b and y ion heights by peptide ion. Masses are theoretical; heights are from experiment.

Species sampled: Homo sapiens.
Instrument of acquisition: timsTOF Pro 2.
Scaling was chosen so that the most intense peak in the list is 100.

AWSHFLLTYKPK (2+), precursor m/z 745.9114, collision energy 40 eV
244.166 72 y_2
482.215 64 b_4
535.324 53 y_4
629.283 55 b_5
636.372 83 y_5
742.367 100 b_6
749.456 45 y_6
855.451 52 b_7
862.540 49 y_7
956.499 45 b_8
1009.608 7 y_8
1119.562 57 b_9
1233.699 78 y_10
1247.657 29 b_10

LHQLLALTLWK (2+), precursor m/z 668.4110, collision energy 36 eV
251.150 96 b_2
333.192 42 y_2
379.209 75 b_3
446.276 30 y_3
492.293 38 b_4
547.324 34 y_4
605.377 32 b_5
660.408 36 y_5
676.414 31 b_6
731.445 39 y_6
789.498 44 b_7
844.529 65 y_7
890.546 30 b_8
957.613 100 y_8
1003.630 37 b_9
1085.672 45 y_9

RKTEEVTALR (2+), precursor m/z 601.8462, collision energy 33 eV
559.356 46 y_5
644.336 100 b_5
688.399 47 y_6
743.405 59 b_6
817.441 20 y_7
844.452 27 b_7
915.489 59 b_8
918.489 28 y_8
1028.573 52 b_9
1046.584 16 y_9

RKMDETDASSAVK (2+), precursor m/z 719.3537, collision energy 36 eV
416.244 23 b_3
491.282 44 y_5
531.271 47 b_4
562.320 20 y_6
761.361 31 b_6
876.388 43 b_7
907.437 16 y_9
947.425 28 b_8
1034.457 43 b_9
1121.489 100 b_10
1192.526 17 b_11
1291.595 32 b_12

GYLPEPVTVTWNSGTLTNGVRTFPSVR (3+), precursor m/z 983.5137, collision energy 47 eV
221.092 84 b_2
560.271 59 b_5
706.388 52 y_6
752.915 71 y_14++
756.393 43 b_7
853.453 54 y_16++
857.440 41 b_8
946.492 54 y_17++
997.016 54 y_18++
1046.550 100 y_19++
1097.074 55 y_20++
1146.608 43 y_21++
1195.135 53 y_22++
1308.182 59 y_24++

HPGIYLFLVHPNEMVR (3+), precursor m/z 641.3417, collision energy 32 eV
235.119 86 b_2
405.228 9 y_3
745.366 55 y_6
759.400 100 y_12++
882.425 73 y_7
941.524 49 b_8
1040.593 9 b_9

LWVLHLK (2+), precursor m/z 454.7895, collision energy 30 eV
397.256 20 y_3
510.340 52 y_4
609.408 21 y_5
649.382 100 b_5
795.488 52 y_6